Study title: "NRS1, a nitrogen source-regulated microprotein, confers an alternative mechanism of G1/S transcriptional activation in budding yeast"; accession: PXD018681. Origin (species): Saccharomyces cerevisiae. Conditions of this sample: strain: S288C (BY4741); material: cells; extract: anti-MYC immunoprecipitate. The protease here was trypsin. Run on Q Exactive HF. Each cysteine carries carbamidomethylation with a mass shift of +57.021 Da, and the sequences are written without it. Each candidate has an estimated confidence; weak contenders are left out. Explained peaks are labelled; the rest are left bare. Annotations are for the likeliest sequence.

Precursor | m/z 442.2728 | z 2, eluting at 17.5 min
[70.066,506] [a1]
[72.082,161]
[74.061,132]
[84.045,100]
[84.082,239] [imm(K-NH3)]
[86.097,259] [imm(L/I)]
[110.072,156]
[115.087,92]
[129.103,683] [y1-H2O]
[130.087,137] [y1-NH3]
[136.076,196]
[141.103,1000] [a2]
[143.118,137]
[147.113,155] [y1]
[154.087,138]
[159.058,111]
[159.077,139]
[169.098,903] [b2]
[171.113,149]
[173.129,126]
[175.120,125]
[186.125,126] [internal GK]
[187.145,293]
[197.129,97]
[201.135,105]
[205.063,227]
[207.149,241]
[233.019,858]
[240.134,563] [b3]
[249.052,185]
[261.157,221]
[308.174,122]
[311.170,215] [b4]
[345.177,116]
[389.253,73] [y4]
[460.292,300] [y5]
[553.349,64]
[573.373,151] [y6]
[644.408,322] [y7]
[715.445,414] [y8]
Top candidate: [Delta:H(2)C(2)]-AAAALAGGKK (confidence 0.85) or something else (confidence 0.15)
Modified residues: an acetaldehyde adduct on the N-terminus | Error: +2.7 ppm | Matched intensity: 58% | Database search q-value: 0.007